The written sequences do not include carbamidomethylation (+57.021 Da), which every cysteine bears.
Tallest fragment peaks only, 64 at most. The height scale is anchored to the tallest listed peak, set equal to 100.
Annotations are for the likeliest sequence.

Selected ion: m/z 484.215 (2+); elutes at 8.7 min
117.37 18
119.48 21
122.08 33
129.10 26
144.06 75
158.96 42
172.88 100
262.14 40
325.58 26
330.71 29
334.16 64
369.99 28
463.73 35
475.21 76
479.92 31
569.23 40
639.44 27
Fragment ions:
262.14: y2+ +DK
569.23: b5+
129.10: y1-H2O+
475.21: precursor-H2O++
Top hit: [Gln->pyro-Glu]-QEGRDHDK - 90%
Formula: C38H58N14O16 | Calculated monoisotopic mass: 966.4155 Da | Matched intensity: 26% | Measured neutral mass: 966.415 Da | Order not fixed by the main ion series: Q1-D5, D7-K8

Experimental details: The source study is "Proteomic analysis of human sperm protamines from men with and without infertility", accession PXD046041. The sample comes from Homo sapiens. Recorded for this sample: material: sperm; extract: acid-extracted protamines, gel bands of protamine 1 and 2. Protease used: trypsin. Recorded on Orbitrap Fusion Lumos.